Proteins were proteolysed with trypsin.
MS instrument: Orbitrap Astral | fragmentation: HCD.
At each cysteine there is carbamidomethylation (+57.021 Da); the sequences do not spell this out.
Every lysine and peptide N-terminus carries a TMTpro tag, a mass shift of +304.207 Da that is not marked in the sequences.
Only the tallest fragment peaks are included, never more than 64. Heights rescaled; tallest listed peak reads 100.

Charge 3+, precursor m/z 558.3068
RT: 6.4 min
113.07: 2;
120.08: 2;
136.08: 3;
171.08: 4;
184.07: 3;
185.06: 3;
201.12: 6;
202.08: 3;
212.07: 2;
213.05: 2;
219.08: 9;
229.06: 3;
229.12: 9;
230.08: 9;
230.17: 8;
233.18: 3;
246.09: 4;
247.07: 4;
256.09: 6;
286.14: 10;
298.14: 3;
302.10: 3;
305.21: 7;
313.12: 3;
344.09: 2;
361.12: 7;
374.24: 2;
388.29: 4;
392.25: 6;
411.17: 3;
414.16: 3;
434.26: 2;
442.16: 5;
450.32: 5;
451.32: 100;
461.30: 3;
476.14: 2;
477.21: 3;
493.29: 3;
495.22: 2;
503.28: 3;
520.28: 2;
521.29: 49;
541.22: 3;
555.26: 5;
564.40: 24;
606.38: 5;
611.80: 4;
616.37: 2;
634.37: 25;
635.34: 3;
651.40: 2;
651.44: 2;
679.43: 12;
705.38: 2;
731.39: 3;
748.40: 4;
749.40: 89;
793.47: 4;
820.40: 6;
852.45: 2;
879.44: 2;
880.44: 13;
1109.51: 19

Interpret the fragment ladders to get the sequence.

Precursor m/z 558.3068 at 3+ works out to 1671.899 Da neutral mass.

y-ion ladder, read starting at the C-terminus, from H2O plus a proton (19.018):
y1 451.32: +432.30 = K(+304.21)
y2 564.40: +113.08 = L/I
y3 679.43: +115.03 = D
y4 793.47: +114.04 = N
Difference between MH+ and the last y ion: 879.44 = residues not identified by this step

b series, read from the N-terminus, starting from a proton (1.007):
b1 392.25: +391.24 = S with the terminal +304.21
b2 521.29: +129.04 = E
b3 634.37: +113.08 = L/I
b4 749.40: +115.03 = D
b5 880.44: +131.04 = M
b7 1109.51: +229.07 = a gap, perhaps D + N
The last b ion falls 545.39 short of MH+ minus water, which corresponds to a gap, perhaps K(+304.21) + L/I

The match is SEIDMNDIK (calculated mass 1671.900 Da). Caveat: nothing in these steps tells L from I.

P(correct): 99%
Peaks accounted for: 201.12 = internal ID-28 | 202.08 = internal ND-28 | 219.08 = internal DM-28 | 229.12 = internal ID | 230.08 = internal ND | 246.09 = internal MN | 247.07 = internal DM | 305.21 = whole tag | 361.12 = internal DMN | 392.25 = b1 | 451.32 = y1 | 476.14 = internal DMND | 493.29 = a2 | 503.28 = b2-18 | 521.29 = b2 | 564.40 = y2 | 606.38 = a3 | 616.37 = b3-18 | 634.37 = b3 | 679.43 = y3 | 731.39 = b4-18 | 749.40 = b4 | 793.47 = y4 | 852.45 = a5 | 880.44 = b5 | 1109.51 = b7